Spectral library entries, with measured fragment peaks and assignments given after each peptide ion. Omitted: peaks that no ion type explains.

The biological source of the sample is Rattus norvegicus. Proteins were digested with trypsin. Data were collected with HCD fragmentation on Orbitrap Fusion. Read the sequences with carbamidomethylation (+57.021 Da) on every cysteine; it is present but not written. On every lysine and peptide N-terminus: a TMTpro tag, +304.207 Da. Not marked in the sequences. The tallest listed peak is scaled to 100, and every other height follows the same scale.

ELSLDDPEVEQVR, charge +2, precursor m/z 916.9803
856.452|100 "y7"
977.511|23 "b6"
434.257|17 "b1"
971.479|13 "y8"
630.357|11 "y5"
175.119|10 "y1"
402.246|8 "y3"
547.341|6 "b2"
862.484|6 "b5"
634.373|5 "b3"
227.103|4 "internal-PE"
305.214|4 "tag ion"
839.426|4 "y7-NH3"
406.262|4 "a1"
1286.621|3 "y11"
1399.706|3 "y12"
326.171|3 "internal-PEV"
583.272|3 "internal-PEVEQ"
1203.606|3 "b8"
455.214|2 "internal-PEVE"
1086.505|2 "y9"
747.457|2 "b4"
531.289|2 "y4"
274.187|2 "y2"
385.219|2 "y3-NH3"
257.161|2 "y2-NH3"
682.340|2 "internal-PEVEQV"
357.177|2 "internal-VEQ"
519.346|2 "a2"
158.092|2 "y1-NH3"
838.442|1 "y7-H2O"
342.129|1 "internal-DPE"
1199.591|1 "y10"
959.500|1 "b6-H2O"
907.975|1 "prec-H2O++"
616.363|1 "b3-H2O"
606.378|1 "a3"
Assignment confidence: confident, 99%